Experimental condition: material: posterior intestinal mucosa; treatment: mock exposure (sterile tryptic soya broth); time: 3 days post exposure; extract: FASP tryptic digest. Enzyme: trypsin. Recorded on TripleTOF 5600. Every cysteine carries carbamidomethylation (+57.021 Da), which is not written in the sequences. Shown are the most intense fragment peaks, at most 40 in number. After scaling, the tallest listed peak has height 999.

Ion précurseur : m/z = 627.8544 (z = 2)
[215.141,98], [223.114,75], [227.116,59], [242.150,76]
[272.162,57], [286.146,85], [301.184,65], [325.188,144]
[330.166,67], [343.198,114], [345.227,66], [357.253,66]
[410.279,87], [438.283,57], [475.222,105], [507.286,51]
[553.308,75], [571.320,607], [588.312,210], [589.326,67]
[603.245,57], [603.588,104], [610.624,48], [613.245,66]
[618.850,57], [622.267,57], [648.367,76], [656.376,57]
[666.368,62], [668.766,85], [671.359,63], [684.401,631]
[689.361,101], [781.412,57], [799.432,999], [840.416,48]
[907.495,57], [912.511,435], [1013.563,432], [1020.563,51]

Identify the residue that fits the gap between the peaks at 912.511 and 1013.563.
Here the gap is 101.052, a match for threonine (T) with its residue mass of 101.048.

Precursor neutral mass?
From (m/z − 1.00728) × 2 we get 1253.694 Da.

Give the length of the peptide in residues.
The peptide is 12 residues long.

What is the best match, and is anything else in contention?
{"AGLTLDLPEAVR": "very high, 99%"}

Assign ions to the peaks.
215.141,internal LT
242.150,b3
272.162,internal GLT
325.188,b4-H2O
330.166,internal TLD
343.198,b4
345.227,y3
507.286,y9++
553.308,b6-H2O
571.320,b6
618.850,parent-H2O++
684.401,b7
781.412,y7-H2O
799.432,y7
912.511,y8
1013.563,y9